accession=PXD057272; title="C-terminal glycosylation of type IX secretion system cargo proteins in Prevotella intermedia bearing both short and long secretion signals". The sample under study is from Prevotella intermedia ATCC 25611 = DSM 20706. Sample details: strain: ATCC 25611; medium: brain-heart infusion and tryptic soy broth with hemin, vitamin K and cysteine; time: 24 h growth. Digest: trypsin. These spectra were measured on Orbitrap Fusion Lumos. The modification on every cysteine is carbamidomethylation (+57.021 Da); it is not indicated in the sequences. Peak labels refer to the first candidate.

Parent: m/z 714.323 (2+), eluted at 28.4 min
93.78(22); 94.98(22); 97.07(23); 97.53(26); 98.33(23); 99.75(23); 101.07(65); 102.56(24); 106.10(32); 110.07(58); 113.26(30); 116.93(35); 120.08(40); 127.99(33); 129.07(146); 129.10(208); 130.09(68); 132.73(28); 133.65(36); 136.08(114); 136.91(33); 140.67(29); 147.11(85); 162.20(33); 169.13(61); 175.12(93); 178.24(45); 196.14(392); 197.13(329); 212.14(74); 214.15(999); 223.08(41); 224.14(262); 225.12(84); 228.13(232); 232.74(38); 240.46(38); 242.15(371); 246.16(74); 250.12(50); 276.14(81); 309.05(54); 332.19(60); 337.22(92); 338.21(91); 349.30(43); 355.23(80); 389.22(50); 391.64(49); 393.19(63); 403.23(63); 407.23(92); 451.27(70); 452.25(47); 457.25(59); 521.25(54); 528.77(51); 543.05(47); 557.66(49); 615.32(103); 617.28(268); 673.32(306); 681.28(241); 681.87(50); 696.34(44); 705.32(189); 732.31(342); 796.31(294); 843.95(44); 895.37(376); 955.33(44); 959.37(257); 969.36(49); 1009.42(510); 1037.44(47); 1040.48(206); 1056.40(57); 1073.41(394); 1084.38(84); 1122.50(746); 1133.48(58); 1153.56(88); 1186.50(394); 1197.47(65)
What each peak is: y1 175.12, y2 246.16, y3 393.19, y4 521.25, y5 681.28, y6 796.31, y7 959.37, y8 1073.41, y9 1186.50, b2 242.15, b3 355.23, y4-CH4SO 457.25, y5-CH4SO 617.28, y6-CH4SO 732.31, y7-CH4SO 895.37, y8-CH4SO 1009.42, y8-NH3 1056.40, y9-CH4SO 1122.50, b2-H2O 224.14, b2-NH3 225.12, b3-H2O 337.22, b3-NH3 338.21, b4-H2O 451.27, b4-NH3 452.25, b5-NH3 615.32, a1 101.07, a2 214.15, prec-H2O^2+ 705.32, int. LN 228.13, imm. Y 136.08
Sequence: QILNYDCQM[Oxidation]AR
Confidence: likely
Competing matches: QIINYDCQM[Oxidation]AR [long shot]
I/L variants: identical fragment masses.
Probably mixed in: M[Oxidation]KINDFNFAGQK, charge 2, m/z 714.85; its peaks: y1 147.11, b2 276.14, y3 332.19, b3 389.22, y4 403.23, y9 1040.48, y10 1153.56